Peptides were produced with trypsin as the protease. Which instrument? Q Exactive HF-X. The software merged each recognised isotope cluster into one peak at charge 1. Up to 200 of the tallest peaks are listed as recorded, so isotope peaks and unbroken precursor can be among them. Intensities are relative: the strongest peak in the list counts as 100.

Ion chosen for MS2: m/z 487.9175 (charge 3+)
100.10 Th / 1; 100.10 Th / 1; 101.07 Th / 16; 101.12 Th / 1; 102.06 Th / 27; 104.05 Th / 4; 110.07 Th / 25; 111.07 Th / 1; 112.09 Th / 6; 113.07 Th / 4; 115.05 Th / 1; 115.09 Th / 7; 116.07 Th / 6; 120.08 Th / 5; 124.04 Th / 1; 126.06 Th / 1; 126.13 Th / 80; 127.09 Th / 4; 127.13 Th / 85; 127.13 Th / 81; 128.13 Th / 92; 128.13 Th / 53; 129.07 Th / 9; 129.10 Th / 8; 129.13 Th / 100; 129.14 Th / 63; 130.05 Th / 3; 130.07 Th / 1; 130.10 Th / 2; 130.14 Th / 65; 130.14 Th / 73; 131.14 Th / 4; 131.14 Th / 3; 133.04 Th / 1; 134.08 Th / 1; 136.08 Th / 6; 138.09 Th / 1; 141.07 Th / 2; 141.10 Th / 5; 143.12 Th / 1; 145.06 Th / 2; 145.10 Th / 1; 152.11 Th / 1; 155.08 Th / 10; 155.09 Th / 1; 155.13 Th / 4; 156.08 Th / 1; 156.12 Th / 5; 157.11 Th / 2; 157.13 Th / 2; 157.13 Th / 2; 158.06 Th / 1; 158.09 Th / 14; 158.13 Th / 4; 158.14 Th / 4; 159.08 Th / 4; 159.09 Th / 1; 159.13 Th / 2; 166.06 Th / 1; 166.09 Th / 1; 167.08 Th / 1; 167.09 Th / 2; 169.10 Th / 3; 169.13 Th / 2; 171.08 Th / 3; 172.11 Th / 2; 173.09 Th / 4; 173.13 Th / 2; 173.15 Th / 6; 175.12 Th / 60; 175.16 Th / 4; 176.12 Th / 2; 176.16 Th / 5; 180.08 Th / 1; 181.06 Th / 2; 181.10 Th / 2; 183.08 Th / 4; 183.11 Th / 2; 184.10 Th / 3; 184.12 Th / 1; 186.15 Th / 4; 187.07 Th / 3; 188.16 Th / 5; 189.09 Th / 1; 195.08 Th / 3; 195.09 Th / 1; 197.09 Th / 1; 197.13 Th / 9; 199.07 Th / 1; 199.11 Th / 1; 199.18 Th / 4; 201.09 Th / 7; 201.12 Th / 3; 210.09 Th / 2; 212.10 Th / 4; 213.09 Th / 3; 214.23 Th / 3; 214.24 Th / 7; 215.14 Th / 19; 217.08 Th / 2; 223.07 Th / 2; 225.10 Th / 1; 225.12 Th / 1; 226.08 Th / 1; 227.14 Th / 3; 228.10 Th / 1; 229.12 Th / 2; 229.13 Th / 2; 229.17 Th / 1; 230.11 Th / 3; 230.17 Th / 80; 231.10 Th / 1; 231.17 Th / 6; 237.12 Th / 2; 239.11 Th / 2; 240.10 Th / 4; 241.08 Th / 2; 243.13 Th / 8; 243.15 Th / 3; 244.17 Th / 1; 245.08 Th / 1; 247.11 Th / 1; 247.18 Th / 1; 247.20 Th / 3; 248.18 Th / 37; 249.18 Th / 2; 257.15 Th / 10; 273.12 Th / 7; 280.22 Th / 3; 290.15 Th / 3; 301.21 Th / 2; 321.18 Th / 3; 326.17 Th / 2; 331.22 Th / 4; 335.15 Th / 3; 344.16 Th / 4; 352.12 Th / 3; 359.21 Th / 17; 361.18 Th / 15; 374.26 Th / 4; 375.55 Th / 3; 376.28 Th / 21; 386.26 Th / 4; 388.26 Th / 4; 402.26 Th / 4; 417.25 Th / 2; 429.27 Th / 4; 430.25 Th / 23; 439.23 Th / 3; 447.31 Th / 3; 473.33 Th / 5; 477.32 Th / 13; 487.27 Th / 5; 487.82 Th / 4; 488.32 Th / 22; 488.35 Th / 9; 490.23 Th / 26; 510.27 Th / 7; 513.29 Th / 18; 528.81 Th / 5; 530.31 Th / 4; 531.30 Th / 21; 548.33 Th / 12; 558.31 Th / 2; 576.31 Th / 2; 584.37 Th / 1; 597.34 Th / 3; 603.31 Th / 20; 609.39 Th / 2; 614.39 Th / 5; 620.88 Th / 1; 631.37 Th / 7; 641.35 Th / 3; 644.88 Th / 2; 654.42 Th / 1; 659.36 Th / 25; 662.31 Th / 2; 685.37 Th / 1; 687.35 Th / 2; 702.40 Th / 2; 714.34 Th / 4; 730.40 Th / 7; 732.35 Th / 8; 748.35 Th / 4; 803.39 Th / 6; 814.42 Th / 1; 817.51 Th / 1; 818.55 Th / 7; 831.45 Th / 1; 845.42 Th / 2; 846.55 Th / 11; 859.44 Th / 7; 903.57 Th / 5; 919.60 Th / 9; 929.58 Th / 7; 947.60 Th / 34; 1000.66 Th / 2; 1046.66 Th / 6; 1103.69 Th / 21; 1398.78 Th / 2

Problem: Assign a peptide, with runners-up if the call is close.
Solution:
1. (tmt)-EATQAEIEADR: confident, 99%

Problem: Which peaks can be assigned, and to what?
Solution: y1 at 175.12 | y2 at 290.15 | y3 at 361.18 | y3^2+ at 181.10 | y4 at 490.23 | y5 at 603.31 | y6 at 732.35 | y7 at 803.39 | b1 at 359.21 | b2 at 430.25 | b3 at 531.30 | b4 at 659.36 | b5 at 730.40 | b6 at 859.44 | y1-H2O at 157.11 | y1-NH3 at 158.09 | y2-NH3 at 273.12 | y3-NH3 at 344.16 | y6-H2O at 714.34 | b3-H2O at 513.29 | b4-H2O at 641.35 | a1 at 331.22 | a2 at 402.26 | a4 at 631.37 | a5 at 702.40 | a6 at 831.45 | immonium Q at 101.07 | immonium E at 102.06 | immonium R-NH3 at 112.09 | whole tag at 230.17 | tag reporter at 126.13 | tag reporter at 127.13 | tag reporter at 127.13 | tag reporter at 128.13 | tag reporter at 128.13 | tag reporter at 129.13 | tag reporter at 129.14 | tag reporter at 130.14 | tag reporter at 130.14 | tag reporter at 131.14 | tag reporter at 131.14 | y1 13C at 176.12 | whole tag 13C at 231.17

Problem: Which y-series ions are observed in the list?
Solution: y1, y2, y3, y4, y5, y6 and y7.

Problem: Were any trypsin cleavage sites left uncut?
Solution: No.

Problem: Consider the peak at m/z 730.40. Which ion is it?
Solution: The ion observed at m/z 730.40 is b5. It represents the first 5 residues (EATQA), charge 1+.

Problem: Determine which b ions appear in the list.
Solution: b1, b2, b3, b4, b5 and b6.